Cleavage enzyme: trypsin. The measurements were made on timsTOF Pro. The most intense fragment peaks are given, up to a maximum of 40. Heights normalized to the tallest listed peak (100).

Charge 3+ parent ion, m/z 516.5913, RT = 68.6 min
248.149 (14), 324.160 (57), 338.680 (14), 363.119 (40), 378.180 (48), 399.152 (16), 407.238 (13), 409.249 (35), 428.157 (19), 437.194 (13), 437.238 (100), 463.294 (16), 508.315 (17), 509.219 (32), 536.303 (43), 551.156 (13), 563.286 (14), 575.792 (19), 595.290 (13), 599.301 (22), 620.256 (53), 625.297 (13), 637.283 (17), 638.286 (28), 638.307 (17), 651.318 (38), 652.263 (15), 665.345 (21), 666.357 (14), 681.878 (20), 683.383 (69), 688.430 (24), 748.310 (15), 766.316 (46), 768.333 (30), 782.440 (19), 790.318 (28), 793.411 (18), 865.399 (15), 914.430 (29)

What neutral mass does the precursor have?
The expression (m/z − 1.00728) × 3 evaluates to 1546.752 Da.

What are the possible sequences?
VFPPEIVEQMGC(+71.04)K 0.99

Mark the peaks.
363.119 -> int. MGC(+71.04), 378.180 -> y3, 437.238 -> int. PPEI, 509.219 -> y4, 620.256 -> y5-17, 637.283 -> y5, 651.318 -> y11^2+, 683.383 -> b6, 748.310 -> y6-18, 766.316 -> y6, 782.440 -> b7, 865.399 -> y7

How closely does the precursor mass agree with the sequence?
The theoretical m/z is 516.5914, which gives an error of -0.2 ppm.